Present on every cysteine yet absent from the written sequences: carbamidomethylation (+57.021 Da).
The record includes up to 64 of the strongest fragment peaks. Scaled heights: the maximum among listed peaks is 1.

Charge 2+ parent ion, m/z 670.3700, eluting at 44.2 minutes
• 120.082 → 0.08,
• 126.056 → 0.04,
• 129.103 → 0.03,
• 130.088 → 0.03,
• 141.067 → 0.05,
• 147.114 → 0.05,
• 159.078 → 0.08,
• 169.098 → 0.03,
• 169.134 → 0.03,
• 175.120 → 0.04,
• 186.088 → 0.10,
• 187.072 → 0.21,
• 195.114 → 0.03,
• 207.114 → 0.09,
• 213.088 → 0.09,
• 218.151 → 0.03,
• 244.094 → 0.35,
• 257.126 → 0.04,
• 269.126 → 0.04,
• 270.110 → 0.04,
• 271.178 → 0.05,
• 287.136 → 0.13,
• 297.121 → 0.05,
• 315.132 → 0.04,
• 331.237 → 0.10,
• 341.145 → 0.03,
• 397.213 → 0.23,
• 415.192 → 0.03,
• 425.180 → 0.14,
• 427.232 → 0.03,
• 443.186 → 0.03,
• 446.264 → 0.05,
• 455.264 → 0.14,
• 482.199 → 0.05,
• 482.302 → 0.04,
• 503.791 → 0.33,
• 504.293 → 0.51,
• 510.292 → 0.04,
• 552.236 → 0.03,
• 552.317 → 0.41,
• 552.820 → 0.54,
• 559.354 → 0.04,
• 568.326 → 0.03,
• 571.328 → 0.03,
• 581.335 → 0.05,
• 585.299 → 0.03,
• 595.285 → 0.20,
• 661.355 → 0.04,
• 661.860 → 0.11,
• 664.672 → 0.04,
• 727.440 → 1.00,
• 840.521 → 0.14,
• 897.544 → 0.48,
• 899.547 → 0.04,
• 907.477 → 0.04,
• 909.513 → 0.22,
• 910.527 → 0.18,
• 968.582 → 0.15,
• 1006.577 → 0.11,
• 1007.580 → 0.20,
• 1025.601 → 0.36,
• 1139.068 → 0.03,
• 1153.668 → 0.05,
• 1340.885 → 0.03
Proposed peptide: GEGAGAGLPALDLAK
Estimated confidence: 99%
PTMs: none
Source protein: Putative hydrolase DDAH2 (DDAH2, O95865)
Position in protein: 26-40
Species: Homo sapiens
Residues the ladder does not order: G1-E2, P9-A10
Peaks accounted for: {"129.10": "y1-H2O", "130.09": "y1-NH3", "147.11": "y1", "159.08": "a2", "169.10": "internal PA", "186.09": "internal GAG", "187.07": "b2", "218.15": "y2", "244.09": "b3", "257.13": "internal GAGA", "287.14": "a4", "297.12": "b4-H2O", "315.13": "b4", "331.24": "y3", "397.21": "internal PALD", "425.18": "b6-H2O", "443.19": "b6", "446.26": "y4", "482.20": "b7-H2O", "510.29": "internal PALDL", "559.35": "y5", "568.33": "y13-H2O^2", "581.34": "internal PALDLA", "595.29": "b8-H2O", "661.86": "prec-NH3^2", "727.44": "y7", "840.52": "y8", "897.54": "y9", "968.58": "y10", "1025.60": "y11", "1153.67": "y13"}

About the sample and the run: Sample species: Homo sapiens. Fragmentation by HCD.